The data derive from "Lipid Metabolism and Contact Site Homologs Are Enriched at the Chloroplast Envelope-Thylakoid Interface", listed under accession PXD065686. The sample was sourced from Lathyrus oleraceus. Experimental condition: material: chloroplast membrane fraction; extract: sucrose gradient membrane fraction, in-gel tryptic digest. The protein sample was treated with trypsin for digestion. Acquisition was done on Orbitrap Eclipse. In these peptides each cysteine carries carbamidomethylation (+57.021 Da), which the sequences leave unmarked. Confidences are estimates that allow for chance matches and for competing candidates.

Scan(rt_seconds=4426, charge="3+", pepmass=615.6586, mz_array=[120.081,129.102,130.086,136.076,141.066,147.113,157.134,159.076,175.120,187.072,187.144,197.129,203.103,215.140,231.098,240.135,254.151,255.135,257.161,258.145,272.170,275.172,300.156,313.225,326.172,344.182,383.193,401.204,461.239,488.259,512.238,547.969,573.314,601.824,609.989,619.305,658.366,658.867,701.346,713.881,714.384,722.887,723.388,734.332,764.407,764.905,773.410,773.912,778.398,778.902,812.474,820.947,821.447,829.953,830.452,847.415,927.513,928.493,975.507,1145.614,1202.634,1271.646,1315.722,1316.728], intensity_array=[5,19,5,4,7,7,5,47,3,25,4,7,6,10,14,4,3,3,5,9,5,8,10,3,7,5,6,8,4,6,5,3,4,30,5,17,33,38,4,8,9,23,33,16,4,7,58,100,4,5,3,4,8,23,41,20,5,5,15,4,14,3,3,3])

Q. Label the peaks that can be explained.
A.
147.113,y1
275.172,y2
461.239,y4
619.305,y6
734.332,y7
847.415,y8
975.507,y9
488.259,y9^2
1145.614,y11
573.314,y11^2
1202.634,y12
601.824,y12^2
1315.722,y13
658.366,y13^2
722.887,y14^2
773.410,y15^2
829.953,y16^2
187.072,b2
300.156,b3
401.204,b4
129.102,y1-18
130.086,y1-17
257.161,y2-18
258.145,y2-17
713.881,y14-18^2
764.407,y15-18^2
820.947,y16-18^2
821.447,y16-17^2
383.193,b4-18
512.238,b5-18
159.076,a2
609.989,precursor-17^3
187.144,int(LT-28)
197.129,int(LT-18)
203.103,int(TE-28)
215.140,int(LT)
231.098,int(TE)
326.172,int(LTE-18)
344.182,int(LTE)
658.867,y13^2 13C
714.384,y14-18^2 13C
723.388,y14^2 13C
764.905,y15-18^2 13C
773.912,y15^2 13C
830.452,y16^2 13C
1316.728,y13 13C

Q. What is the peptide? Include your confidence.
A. DALTEIGGIKLDGTGEQK - almost certain

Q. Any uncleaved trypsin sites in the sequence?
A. The enzyme failed to cut after K10, giving a count of 1.

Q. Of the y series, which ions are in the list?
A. y1, y2, y4, y6, y7, y8, y9, y11, y12, y13, y14, y15 and y16.

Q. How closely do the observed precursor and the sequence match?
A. Calc. m/z 615.6582, error +0.7 ppm.

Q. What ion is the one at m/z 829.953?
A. Identity of m/z 829.953: y16^2 - the last 16 residues (LTEIGGIKLDGTGEQK), charge 2+.